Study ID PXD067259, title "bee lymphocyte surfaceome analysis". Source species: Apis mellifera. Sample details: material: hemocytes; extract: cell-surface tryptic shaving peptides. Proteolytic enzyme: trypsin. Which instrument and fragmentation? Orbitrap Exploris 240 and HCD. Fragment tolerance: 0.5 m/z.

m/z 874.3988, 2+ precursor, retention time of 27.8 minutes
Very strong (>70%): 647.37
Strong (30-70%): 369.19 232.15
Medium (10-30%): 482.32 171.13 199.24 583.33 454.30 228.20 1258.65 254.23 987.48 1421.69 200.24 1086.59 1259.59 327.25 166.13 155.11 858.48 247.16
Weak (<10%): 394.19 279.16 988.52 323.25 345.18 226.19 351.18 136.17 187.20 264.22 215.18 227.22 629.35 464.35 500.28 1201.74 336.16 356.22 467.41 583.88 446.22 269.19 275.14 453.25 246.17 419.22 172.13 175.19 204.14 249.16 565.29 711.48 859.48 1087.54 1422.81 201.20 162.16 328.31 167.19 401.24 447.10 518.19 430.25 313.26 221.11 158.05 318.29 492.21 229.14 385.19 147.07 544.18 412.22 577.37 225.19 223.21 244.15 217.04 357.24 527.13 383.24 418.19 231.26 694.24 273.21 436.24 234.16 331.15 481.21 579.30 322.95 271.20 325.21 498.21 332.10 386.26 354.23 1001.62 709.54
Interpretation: VVQYGDVEFNSYDGR
Chance of being right: 99%
Lower-ranked matches: -
Modifications: none
Elemental formula: C77H110N20O27
Matched intensity: 27%
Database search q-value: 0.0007
Source protein: Tenascin-like protein (LOC410739, A0A7M7IE49)
Location: 2850-2864
Taxon: Apis mellifera
Precursor neutral mass: 1746.783 Da
Stretches of unproven order: G5-D6, F9-D13
Interpreted peaks: 136.17 [Y immonium]; 171.13 [a(2)]; 175.19 [y(1)]; 199.24 [b(2)]; 215.18 [y(2)-NH3]; 232.15 [y(2)]; 327.25 [b(3)]; 579.30 [y(5)-H2O]; 858.48 [y(7)]; 859.48 [y(7) isotope]; 987.48 [y(8)]; 988.52 [y(8) isotope]; 1086.59 [y(9)]; 1087.54 [y(9) isotope]; 1258.65 [y(11)]; 1259.59 [y(11) isotope]; 1421.69 [y(12)]; 1422.81 [y(12) isotope]